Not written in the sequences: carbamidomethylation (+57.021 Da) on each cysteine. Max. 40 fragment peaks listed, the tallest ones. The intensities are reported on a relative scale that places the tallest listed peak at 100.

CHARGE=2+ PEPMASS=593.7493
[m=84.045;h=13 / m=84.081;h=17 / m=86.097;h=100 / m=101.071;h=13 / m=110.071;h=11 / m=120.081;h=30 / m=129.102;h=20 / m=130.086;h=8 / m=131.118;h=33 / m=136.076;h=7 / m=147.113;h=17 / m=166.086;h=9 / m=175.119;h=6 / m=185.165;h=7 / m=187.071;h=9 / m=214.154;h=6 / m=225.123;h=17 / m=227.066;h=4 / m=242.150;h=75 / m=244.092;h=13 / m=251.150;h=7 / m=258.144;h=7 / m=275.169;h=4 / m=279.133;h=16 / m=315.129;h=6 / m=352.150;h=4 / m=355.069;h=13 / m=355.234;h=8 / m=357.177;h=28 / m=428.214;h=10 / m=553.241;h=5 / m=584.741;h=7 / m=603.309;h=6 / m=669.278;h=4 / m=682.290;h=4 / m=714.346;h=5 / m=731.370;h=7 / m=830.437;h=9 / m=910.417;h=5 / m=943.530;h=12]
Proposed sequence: QDFNM[+15.9949]MEQK
Posterior probability: 0.50
Other possibilities: QDFNMM[+15.9949]EQK (confidence 0.45)
The fragments leave the site open.
Organism: Mus musculus
Fragment ions, assuming the first: 120.081 imm(F); 129.102 y1-H2O; 84.081 imm(K-NH3); 147.113 y1; 84.045 imm(E-H2O); 244.092 b2; 101.071 a1; 130.086 y1-NH3; 584.741 precursor-H2O++; 258.144 y2-NH3; 275.169 y2; 682.290 y5; 227.066 b2-NH3
Likely interfering peptide: LQLVQAGQAEK (2+), giving 242.150 b2; 355.234 b3; 603.309 y6; 731.370 y7; 830.437 y8

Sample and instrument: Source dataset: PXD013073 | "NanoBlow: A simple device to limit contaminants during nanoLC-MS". The material is from Mus musculus. Sample details: material: brain tryptic digest; dose: 100 ng peptide injected. Peptides were generated by digestion with trypsin. Note that the data were acquired on Q Exactive with HCD fragmentation.